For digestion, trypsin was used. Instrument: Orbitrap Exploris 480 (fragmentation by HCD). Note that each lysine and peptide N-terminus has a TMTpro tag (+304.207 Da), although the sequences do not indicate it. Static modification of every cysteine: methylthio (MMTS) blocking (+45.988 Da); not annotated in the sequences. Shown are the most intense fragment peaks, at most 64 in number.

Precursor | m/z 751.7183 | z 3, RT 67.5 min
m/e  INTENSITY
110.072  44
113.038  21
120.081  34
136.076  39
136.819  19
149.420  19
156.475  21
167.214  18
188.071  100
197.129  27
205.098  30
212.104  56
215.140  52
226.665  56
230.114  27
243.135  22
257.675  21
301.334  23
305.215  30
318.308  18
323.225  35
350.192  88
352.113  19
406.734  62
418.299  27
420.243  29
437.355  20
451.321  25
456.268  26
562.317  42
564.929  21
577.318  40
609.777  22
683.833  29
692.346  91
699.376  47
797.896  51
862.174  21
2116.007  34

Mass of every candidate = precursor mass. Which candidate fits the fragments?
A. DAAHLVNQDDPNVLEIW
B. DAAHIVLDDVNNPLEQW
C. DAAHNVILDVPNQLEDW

Candidate A. Matched b and y ions stand at 10 for A, 7 for B and 5 for C.

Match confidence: 99%
Annotation:
110.072	imm H
205.098	y1
212.104	PN internal
215.140	LE-CO internal
243.135	LE internal
305.215	cleaved tag
350.192	b4^2
406.734	b5^2
420.243	b1
456.268	b6^2
562.317	b3
577.318	b8^2
683.833	b10-NH3^2
692.346	b10^2
699.376	b4
797.896	b12^2